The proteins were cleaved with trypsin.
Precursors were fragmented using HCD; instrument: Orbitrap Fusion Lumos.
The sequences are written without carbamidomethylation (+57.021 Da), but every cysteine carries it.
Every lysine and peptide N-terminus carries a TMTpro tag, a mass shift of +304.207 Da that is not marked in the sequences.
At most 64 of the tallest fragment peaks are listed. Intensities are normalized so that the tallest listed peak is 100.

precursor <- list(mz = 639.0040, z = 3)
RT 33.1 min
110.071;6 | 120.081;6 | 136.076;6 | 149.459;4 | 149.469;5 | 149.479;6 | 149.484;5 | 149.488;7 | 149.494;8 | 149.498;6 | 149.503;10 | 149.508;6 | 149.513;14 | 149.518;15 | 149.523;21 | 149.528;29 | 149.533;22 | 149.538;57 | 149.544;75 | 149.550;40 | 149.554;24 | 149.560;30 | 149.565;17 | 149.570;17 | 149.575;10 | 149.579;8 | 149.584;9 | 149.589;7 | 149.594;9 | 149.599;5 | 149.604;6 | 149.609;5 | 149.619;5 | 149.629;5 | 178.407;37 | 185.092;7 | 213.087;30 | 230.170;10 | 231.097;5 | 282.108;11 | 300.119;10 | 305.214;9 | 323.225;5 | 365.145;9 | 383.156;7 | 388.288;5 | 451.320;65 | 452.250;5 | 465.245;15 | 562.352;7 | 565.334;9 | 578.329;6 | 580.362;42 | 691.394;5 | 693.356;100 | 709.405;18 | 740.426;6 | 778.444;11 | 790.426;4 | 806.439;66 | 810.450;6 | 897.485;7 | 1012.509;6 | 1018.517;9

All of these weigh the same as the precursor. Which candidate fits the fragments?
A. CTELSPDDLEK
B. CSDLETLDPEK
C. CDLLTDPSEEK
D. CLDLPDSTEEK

D, CLDLPDSTEEK. The b and y ions that match come to 3 for A, 3 for B, 6 for C and 11 for D.

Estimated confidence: 99%
Peak labels:
451.320: y1
580.362: y2
709.405: y3
810.450: y4
897.485: y5
1012.509: y6
465.245: b1
578.329: b2
693.356: b3
806.439: b4
1018.517: b6
562.352: y2-H2O
691.394: y3-H2O
778.444: a4
282.108: internal PDS-H2O
300.119: internal PDS
305.214: whole tag